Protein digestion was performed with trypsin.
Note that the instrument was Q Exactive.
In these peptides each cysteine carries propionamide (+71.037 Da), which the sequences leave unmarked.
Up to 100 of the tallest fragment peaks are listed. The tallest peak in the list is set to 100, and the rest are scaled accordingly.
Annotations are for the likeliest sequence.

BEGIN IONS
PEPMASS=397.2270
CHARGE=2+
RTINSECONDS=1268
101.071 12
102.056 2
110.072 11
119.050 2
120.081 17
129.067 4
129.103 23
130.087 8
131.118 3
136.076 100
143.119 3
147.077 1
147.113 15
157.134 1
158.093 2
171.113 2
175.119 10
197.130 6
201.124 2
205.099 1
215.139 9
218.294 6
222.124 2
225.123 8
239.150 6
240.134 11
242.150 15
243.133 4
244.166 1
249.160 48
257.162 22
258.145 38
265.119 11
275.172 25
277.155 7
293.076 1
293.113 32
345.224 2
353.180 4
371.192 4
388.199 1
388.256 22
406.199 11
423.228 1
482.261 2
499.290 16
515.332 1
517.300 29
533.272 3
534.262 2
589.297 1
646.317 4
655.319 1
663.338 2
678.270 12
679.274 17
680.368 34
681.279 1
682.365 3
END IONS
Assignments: immonium E (102.056), y2-H2O (129.067), immonium Y (136.076), y2 (147.077), internal EK-H2O (240.134), y3-H2O (242.150), a2 (249.160), internal EK (258.145), internal YE-CO (265.119), b2 (277.155), internal YE (293.113), y4 (388.256), b3 (406.199), y5-H2O (499.290), y5 (517.300), y6-NH3 (663.338), y6 (680.368)
Rank 1: LYEKLAG 85%
Modifications: none | Molecular formula: C37H60N8O11 | Calculated monoisotopic mass: 792.4382 Da | Mass error: +1.6 ppm | Share of listed intensity explained: 59% | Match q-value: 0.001